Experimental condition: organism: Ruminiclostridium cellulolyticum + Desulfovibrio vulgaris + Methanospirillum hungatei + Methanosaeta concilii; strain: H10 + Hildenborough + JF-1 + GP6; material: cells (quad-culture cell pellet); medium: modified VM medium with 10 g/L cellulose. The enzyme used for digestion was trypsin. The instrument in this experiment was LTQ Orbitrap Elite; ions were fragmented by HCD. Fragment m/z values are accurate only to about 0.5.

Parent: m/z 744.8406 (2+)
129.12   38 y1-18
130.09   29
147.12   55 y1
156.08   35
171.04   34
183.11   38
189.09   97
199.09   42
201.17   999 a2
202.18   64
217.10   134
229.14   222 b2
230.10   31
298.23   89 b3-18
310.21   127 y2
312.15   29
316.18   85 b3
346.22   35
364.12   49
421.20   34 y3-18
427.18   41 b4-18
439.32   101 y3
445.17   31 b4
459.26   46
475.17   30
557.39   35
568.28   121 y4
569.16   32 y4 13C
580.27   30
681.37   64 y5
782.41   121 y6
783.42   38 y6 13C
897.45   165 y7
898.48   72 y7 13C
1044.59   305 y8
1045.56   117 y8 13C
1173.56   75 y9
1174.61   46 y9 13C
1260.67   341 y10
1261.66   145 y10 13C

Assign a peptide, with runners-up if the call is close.
DISEFDTLEEYK
Conf.: 0.99

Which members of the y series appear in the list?
y1, y2, y3, y4, y5, y6, y7, y8, y9 and y10.

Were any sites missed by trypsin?
No, none.

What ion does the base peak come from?
m/z 201.17 = a2; the first 2 residues (DI), charge 1+, minus CO.

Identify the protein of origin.
Trigger factor (tig, B8I8F4, Ruminiclostridium cellulolyticum), residues 257 to 268.